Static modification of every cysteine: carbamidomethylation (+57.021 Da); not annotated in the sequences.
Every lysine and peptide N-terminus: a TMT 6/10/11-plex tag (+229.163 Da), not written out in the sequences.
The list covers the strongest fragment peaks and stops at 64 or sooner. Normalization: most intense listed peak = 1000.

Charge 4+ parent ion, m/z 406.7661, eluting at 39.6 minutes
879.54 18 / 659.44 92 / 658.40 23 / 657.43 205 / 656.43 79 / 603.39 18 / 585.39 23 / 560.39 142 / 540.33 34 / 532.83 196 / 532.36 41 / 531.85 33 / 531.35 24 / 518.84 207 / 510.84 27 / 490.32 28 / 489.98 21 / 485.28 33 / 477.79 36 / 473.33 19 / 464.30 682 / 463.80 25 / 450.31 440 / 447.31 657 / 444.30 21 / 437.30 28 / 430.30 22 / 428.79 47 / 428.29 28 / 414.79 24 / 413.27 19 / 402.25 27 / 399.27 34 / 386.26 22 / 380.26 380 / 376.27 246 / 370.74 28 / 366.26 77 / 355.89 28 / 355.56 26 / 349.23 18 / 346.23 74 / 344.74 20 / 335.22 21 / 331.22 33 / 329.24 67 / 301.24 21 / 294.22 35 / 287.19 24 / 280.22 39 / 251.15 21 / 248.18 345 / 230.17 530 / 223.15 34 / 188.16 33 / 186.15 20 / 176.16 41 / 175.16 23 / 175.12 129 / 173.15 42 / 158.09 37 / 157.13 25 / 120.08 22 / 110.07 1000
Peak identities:
| m/z | ion |
|---|---|
| 110.07 | immonium H |
| 223.15 | int(HI-CO) |
| 230.17 | whole tag |
| 251.15 | int(HI) |
| 331.22 | b(1)+ |
| 349.23 | y(4)++ |
| 355.56 | b(6)+++ |
| 355.89 | b(6)+++ M+1 |
| 376.27 | y(1)+ |
| 380.26 | b(3)++ |
| 402.25 | b(2)+ |
| 428.79 | b(4)++ |
| 447.31 | y(2)+ |
| 464.30 | b(5)++ |
| 532.83 | b(6)++ |
| 560.39 | y(3)+ |
| 603.39 | y(7)-NH3++ |
Match: TAKPAHIAK
Posterior probability: 99%
Competing matches: n/a
Mods: only the fixed ones
Molecular formula: C66[13C]12H133N16[15N]3O17
Theoretical neutral mass: 1623.0440 Da
Mass error: -5.4 ppm
Matched intensity: 60%
Cleavages seen: 8 of 8
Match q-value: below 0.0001
From protein: E3 ubiquitin-protein ligase TRIP12 (Trip12, G5E870)
Residues: 1717-1725
Taxon: Mus musculus
Observed mass: 1623.035 Da
Residues the ladder does not order: none

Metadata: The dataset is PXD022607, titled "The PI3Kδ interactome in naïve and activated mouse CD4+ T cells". Sample species: Mus musculus. Proteolytic enzyme: trypsin. Instrument = Q Exactive Plus; fragmentation = HCD.